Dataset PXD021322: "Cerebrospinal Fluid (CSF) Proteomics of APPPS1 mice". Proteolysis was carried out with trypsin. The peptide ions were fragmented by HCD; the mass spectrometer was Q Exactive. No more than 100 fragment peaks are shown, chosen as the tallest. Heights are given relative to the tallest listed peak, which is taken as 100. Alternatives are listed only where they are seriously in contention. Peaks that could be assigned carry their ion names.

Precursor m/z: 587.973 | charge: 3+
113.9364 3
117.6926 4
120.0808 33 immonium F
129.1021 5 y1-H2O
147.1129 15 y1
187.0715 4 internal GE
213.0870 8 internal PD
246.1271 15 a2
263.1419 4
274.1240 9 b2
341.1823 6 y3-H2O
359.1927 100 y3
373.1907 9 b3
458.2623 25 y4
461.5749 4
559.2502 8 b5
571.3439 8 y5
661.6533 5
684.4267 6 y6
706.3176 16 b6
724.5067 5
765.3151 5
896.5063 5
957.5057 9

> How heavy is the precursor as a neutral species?
Subtract 1.00728 from the m/z and multiply the result by 3: 1760.897 Da.

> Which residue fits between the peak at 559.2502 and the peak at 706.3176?
The match is phenylalanine (F): gap 147.0674, residue mass 147.0684.

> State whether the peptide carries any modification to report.
Yes, namely carbamidomethylation on C1.

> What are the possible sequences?
- C[Carbamidomethyl]LVGEFVSDALLVPDK	high, 99%